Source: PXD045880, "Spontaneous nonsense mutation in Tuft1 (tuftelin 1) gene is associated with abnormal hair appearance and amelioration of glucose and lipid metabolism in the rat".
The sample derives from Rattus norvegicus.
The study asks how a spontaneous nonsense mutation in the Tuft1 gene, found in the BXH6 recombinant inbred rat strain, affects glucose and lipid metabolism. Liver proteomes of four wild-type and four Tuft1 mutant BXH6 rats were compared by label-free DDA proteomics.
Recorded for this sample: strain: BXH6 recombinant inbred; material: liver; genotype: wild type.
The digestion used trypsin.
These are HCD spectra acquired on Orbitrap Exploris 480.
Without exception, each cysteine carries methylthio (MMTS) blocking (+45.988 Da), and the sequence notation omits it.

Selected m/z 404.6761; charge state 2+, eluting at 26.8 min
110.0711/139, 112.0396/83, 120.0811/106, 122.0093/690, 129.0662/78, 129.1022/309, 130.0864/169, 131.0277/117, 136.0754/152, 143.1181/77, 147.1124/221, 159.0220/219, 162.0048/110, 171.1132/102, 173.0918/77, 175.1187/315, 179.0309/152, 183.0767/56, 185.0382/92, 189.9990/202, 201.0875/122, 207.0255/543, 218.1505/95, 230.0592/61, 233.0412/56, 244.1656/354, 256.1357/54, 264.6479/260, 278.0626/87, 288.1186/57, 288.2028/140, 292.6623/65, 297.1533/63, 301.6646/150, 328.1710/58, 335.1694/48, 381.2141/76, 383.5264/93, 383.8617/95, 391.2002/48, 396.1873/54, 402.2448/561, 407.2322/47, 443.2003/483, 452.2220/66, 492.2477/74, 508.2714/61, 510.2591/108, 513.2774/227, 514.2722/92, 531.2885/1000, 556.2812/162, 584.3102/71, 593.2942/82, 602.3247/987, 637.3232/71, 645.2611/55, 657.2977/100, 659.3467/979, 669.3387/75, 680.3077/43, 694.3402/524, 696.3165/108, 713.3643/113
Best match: CGAENIR (very strong)
Mods: only the fixed ones
Chemical formula: C30H53N11O11S2
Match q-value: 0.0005
Annotation: [(122.0093, "a1"), (129.0662, "internal GA"), (173.0918, "internal AE-CO"), (175.1187, "y1"), (179.0309, "a2"), (183.0767, "internal AE-H2O"), (201.0875, "internal AE"), (207.0255, "b2"), (278.0626, "b3"), (288.2028, "y2"), (292.6623, "y5-H2O^2+"), (301.6646, "y5^2+"), (402.2448, "y3"), (513.2774, "y4-H2O"), (531.2885, "y4"), (584.3102, "y5-H2O"), (602.3247, "y5"), (659.3467, "y6")]
Looks chimeric with: GRNDLM(ox)EYAK (3+, m/z 404.86): y1 147.1124, y2 218.1505, b3 328.1710, y3 381.2141, b4 443.2003, y4 510.2591, b5 556.2812